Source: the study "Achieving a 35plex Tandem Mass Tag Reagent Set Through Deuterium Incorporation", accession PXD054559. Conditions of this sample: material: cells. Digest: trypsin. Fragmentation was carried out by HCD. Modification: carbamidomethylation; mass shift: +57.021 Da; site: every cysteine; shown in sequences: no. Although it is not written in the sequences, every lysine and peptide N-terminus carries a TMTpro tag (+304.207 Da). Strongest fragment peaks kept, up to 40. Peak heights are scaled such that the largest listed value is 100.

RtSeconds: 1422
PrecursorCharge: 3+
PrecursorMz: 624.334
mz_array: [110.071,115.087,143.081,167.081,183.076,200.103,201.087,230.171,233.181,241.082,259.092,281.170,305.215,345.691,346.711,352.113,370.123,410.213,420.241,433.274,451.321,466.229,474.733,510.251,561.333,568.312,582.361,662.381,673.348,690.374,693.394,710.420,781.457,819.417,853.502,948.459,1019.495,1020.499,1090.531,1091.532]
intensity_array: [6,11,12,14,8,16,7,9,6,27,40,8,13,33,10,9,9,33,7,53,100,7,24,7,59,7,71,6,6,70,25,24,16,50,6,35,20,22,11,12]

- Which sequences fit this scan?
  QQEEEAAAQMK
Certainty: 0.99

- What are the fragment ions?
  internal-AA-CO = 115.09 | internal-AA = 143.08 | internal-EA-H2O = 183.08 | internal-AQ = 200.10 | internal-EA = 201.09 | internal-EE-H2O = 241.08 | internal-EE = 259.09 | cleaved tag = 305.22 | b1 = 433.27 | y1 = 451.32 | b2 = 561.33 | y2 = 582.36 | a3 = 662.38 | b3-NH3 = 673.35 | b3 = 690.37 | y3-NH3 = 693.39 | y3 = 710.42 | y4 = 781.46 | b4 = 819.42 | b5 = 948.46 | b6 = 1019.50 | b6 isotope = 1020.50 | b7 = 1090.53 | b7 isotope = 1091.53

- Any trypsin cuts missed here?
  The peptide contains none.

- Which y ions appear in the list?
  y1, y2, y3 and y4.